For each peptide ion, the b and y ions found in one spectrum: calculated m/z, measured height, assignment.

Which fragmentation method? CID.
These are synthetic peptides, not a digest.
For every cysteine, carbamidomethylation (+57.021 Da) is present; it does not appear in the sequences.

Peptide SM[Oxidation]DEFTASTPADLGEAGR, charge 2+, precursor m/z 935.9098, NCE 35
303.178 3 = y3 / 350.102 1 = b3 / 479.144 1 = b4 / 489.242 11 = y5
602.326 11 = y6 / 626.213 7 = b5 / 717.353 10 = y7 / 727.260 7 = b6
761.363 5 = y15++ / 788.390 2 = y8 / 798.297 11 = b7 / 818.876 1 = y16++
885.329 100 = b8 / 892.394 2 = y17++ / 986.490 45 = y10 / 1073.522 44 = y11
1144.559 20 = y12 / 1154.467 4 = b11 / 1245.607 16 = y13 / 1269.494 4 = b12
1382.578 7 = b13 / 1392.675 9 = y14 / 1439.599 2 = b14 / 1568.642 4 = b15
1636.745 1 = y16

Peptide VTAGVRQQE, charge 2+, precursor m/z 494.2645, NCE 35
148.060 9 = y1 / 201.123 33 = b2 / 272.160 30 = b3 / 276.119 6 = y2
329.182 12 = b4 / 330.177 5 = y5++ / 356.709 8 = b7++ / 358.688 3 = y6++
394.206 88 = y7++ / 404.178 8 = y3 / 420.738 100 = b8++ / 428.250 30 = b5
444.730 48 = y8++ / 560.279 58 = y4 / 584.352 22 = b6 / 659.347 23 = y5
712.410 20 = b7 / 716.369 53 = y6 / 787.406 97 = y7 / 840.469 34 = b8
888.453 5 = y8

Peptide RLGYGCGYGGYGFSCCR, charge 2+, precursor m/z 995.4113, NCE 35
327.214 3 = b3 / 335.150 10 = y2 / 490.277 13 = b4 / 492.721 4 = b9++
495.180 9 = y3 / 503.697 5 = y8++ / 532.208 3 = y9++ / 547.299 15 = b5
582.212 21 = y4 / 602.764 3 = b11++ / 631.275 1 = b12++ / 642.250 3 = y11++
704.809 5 = b13++ / 707.329 22 = b6 / 722.266 5 = y12++ / 729.281 21 = y5
748.325 10 = b14++ / 750.776 4 = y13++ / 764.351 19 = b7 / 786.302 41 = y6
828.340 1 = b15++ / 832.308 3 = y14++ / 860.819 9 = y15++ / 908.355 18 = b16++
917.361 22 = y16++ / 927.414 73 = b8 / 984.436 27 = b9 / 1006.387 27 = y8
1041.457 36 = b10 / 1063.408 56 = y9 / 1204.520 100 = b11 / 1226.472 33 = y10
1261.542 54 = b12 / 1283.493 59 = y11 / 1408.610 96 = b13 / 1443.524 17 = y12
1495.642 46 = b14 / 1500.545 37 = y13 / 1655.673 28 = b15 / 1663.609 12 = y14
1720.630 55 = y15 / 1815.704 23 = b16 / 1833.714 79 = y16

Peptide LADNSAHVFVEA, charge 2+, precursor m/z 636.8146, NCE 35
219.098 9 = y2 / 300.155 3 = b3 / 318.166 7 = y3 / 355.167 5 = b7++
404.701 1 = b8++ / 414.198 2 = b4 / 430.219 6 = y8++ / 465.234 5 = y4
478.235 7 = b9++ / 487.241 2 = y9++ / 501.230 31 = b5 / 527.769 32 = b10++
544.754 5 = y10++ / 564.303 8 = y5 / 572.267 3 = b6 / 580.273 5 = y11++
592.291 100 = b11++ / 701.362 3 = y6 / 709.326 3 = b7 / 772.399 4 = y7
808.395 9 = b8 / 859.431 3 = y8 / 955.463 33 = b9 / 973.474 4 = y9
1054.532 80 = b10 / 1088.501 5 = y10 / 1183.574 1 = b11

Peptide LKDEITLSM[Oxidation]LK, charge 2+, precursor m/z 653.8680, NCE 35
242.186 13 = b2 / 260.197 2 = y2 / 304.178 1 = y5++ / 357.213 8 = b3
407.232 5 = y3 / 486.256 9 = b4 / 494.264 22 = y4 / 580.815 5 = b10++
597.326 31 = y10++ / 599.340 25 = b5 / 607.348 14 = y5 / 700.388 8 = b6
708.396 61 = y6 / 813.472 15 = b7 / 821.480 28 = y7 / 900.504 5 = b8
950.523 22 = y8 / 1047.539 6 = b9 / 1065.550 100 = y9 / 1160.623 7 = b10

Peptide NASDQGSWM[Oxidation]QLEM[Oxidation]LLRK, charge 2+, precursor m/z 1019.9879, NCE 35
303.214 7 = y2 / 388.146 2 = b4 / 416.298 5 = y3 / 516.205 2 = b5
529.382 9 = y4 / 573.226 2 = b6 / 660.258 5 = b7 / 676.417 23 = y5
733.878 2 = y11++ / 762.389 25 = y12++ / 805.460 23 = y6 / 826.418 100 = y13++
846.338 7 = b8 / 883.932 9 = y14++ / 918.544 25 = y7 / 927.448 45 = y15++
946.935 20 = b16++ / 962.966 14 = y16++ / 993.373 18 = b9 / 1046.603 16 = y8
1121.432 5 = b10 / 1193.638 16 = y9 / 1234.516 9 = b11 / 1363.558 11 = b12
1379.717 11 = y10 / 1466.749 7 = y11 / 1523.771 14 = y12 / 1623.678 2 = b14
1736.762 7 = b15 / 1766.856 2 = y14

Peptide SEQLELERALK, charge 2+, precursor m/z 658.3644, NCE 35
217.082 12 = b2 / 260.197 7 = y2 / 331.234 6 = y3 / 345.140 22 = b3
429.756 2 = y7++ / 458.225 13 = b4 / 486.298 13 = y8++ / 487.335 51 = y4
493.251 23 = b8++ / 528.770 16 = b9++ / 550.327 83 = y9++ / 585.312 3 = b10++
587.267 14 = b5 / 614.848 7 = y10++ / 616.378 33 = y5 / 700.351 7 = b6
729.462 71 = y6 / 829.394 9 = b7 / 858.504 77 = y7 / 971.588 56 = y8
985.495 20 = b8 / 1056.532 51 = b9 / 1099.647 9 = y9 / 1169.616 100 = b10

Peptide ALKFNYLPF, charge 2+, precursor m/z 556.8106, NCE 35
263.139 62 = y2 / 376.223 8 = y3 / 425.745 3 = b7++ / 460.292 4 = b4
474.271 4 = b8++ / 521.292 5 = y8++ / 539.286 13 = y4 / 574.335 2 = b5
737.398 9 = b6 / 800.398 4 = y6 / 850.482 100 = b7 / 928.493 5 = y7

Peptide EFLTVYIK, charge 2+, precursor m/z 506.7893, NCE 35
147.113 2 = y1 / 260.197 12 = y2 / 261.668 2 = y4++ / 277.118 4 = b2
368.734 7 = y6++ / 390.202 2 = b3 / 423.260 100 = y3 / 491.250 1 = b4
522.329 41 = y4 / 623.376 38 = y5 / 736.460 17 = y6 / 866.466 1 = b7

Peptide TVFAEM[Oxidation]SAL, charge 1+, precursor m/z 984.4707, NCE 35
348.192 8 = b3 / 419.229 3 = b4 / 437.206 6 = y4 / 548.271 6 = b5
566.249 4 = y5 / 637.286 7 = y6 / 695.307 12 = b6 / 782.339 24 = b7
784.355 42 = y7 / 853.376 100 = b8